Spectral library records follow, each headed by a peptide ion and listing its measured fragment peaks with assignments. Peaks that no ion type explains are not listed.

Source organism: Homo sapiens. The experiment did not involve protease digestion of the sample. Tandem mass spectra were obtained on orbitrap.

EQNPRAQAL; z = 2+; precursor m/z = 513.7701
84.045 (240) (imm(E-H2O))
86.097 (443) (imm(L/I))
87.056 (66) (imm(N))
101.071 (74) (imm(Q))
102.055 (208) (a1)
132.102 (472) (y1)
203.139 (311) (y2)
240.098 (432) (b2-H2O)
241.082 (59) (b2-NH3)
258.109 (179) (b2)
313.187 (76) (y3-H2O)
354.141 (219) (b3-H2O)
453.256 (99) (int PRAQ)
524.295 (53) (int PRAQA)
558.337 (81) (y5)
607.296 (107) (b5-H2O)
638.365 (117) (y6-NH3)
655.389 (1000) (y6)
678.333 (117) (b6-H2O)
752.404 (93) (y7-NH3)
769.431 (934) (y7)
806.391 (362) (b7-H2O)
824.405 (122) (b7)
877.426 (245) (b8-H2O)
Conf.: 0.99

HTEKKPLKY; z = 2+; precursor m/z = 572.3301
84.081 (332) (imm(K-NH3))
86.097 (113) (imm(L/I))
102.055 (42) (imm(E))
110.072 (757) (imm(H))
136.076 (42) (imm(Y))
211.119 (36) (a2)
239.114 (217) (b2)
293.148 (30) (y2-NH3)
310.176 (190) (y2)
339.239 (133) (int KPL)
386.241 (28) (int EKK)
408.740 (63) (b7-H2O++)
417.742 (32) (b7++)
467.334 (39) (int KKPL)
496.250 (37) (b4)
520.313 (196) (y4)
606.336 (62) (b5-H2O)
624.349 (169) (b5)
648.408 (54) (y5)
776.502 (66) (y6)
816.467 (92) (b7-H2O)
834.480 (75) (b7)
905.545 (180) (y7)
944.566 (825) (b8-H2O)
962.576 (1000) (b8)
1006.585 (480) (y8)
Conf.: 0.99

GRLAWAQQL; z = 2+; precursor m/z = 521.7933
84.045 (444) (imm(Q-NH3))
86.097 (1000) (imm(L/I))
101.072 (721) (imm(Q))
132.102 (334) (y1)
159.092 (111) (imm(W))
242.151 (411) (y2-H2O)
243.135 (613) (y2-NH3)
260.162 (179) (y2)
392.217 (97) (b7++)
398.253 (149) (b4)
584.332 (466) (b5)
627.375 (156) (a6)
655.369 (677) (b6)
783.425 (589) (b7)
Conf.: 0.99

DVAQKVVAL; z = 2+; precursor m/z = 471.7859
72.082 (229) (imm(V))
84.045 (14) (imm(Q-NH3))
84.082 (76) (imm(K-NH3))
86.097 (1000) (imm(L/I))
101.072 (13) (imm(Q))
132.102 (338) (y1)
143.118 (10) (int VA-CO)
171.113 (39) (int VA)
187.108 (563) (a2)
200.103 (38) (int AQ)
203.140 (126) (y2)
215.103 (156) (b2)
228.171 (13) (int KV)
286.141 (13) (b3)
327.239 (10) (int KVV)
328.199 (34) (int AQK)
398.277 (43) (int KVVA)
406.242 (107) (b8++)
414.201 (15) (b4)
427.267 (108) (int VAQK)
529.370 (23) (y5)
542.294 (20) (b5)
641.362 (79) (b6)
728.466 (61) (y7)
740.432 (37) (b7)
793.465 (140) (b8-H2O)
Conf.: 0.99